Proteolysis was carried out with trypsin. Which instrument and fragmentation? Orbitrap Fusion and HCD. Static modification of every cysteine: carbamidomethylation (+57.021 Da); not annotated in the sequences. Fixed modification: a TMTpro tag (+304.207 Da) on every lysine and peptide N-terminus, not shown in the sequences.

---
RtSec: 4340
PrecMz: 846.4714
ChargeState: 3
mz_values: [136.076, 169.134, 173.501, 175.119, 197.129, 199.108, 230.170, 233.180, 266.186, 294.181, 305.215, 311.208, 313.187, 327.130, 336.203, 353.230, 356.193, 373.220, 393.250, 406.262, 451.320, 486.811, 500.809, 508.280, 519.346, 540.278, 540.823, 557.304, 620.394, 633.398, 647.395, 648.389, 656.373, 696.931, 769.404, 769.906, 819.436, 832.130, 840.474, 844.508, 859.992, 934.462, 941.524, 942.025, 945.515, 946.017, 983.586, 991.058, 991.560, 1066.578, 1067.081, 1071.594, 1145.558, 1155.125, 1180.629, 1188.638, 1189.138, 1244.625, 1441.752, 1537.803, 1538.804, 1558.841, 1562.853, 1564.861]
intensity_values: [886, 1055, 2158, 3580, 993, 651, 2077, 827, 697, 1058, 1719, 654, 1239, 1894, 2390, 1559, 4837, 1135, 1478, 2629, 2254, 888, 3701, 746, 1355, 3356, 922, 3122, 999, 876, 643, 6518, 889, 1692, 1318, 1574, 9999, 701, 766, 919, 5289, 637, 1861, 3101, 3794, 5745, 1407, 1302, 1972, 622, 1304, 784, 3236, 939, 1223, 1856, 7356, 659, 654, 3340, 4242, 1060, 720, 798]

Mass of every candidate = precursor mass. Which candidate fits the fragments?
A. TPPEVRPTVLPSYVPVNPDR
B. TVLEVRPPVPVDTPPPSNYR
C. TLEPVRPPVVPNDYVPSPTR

Chosen: C (TLEPVRPPVVPNDYVPSPTR).

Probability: 99%
Peaks accounted for: 175.119 y1 | 373.220 y3 | 557.304 y5 | 656.373 y6 | 819.436 y7 | 934.462 y8 | 1145.558 y10 | 1244.625 y11 | 1537.803 y14 | 769.404 y14(2+) | 945.515 y17(2+) | 1066.578 y19(2+) | 406.262 b1 | 519.346 b2 | 648.389 b3 | 844.508 b5 | 500.809 b6(2+) | 647.395 b9(2+) | 696.931 b10(2+) | 859.992 b13(2+) | 941.524 b14(2+) | 991.058 b15(2+) | 356.193 y3-NH3 | 540.278 y5-NH3 | 983.586 b6-NH3 | 540.823 b7-NH3(2+) | 620.394 a3 | 840.474 precursor-H2O(3+) | 169.134 PV-CO internal | 197.129 PV internal | 199.108 PT internal | 294.181 PPV internal | 327.130 PND internal | 353.230 PVR internal | 393.250 PPVV internal | 136.076 immonium Y | 305.215 tag ion | 769.906 y14(2+)+i | 942.025 b14(2+)+i | 946.017 y17(2+)+i | 991.560 b15(2+)+i | 1067.081 y19(2+)+i | 1538.804 y14+i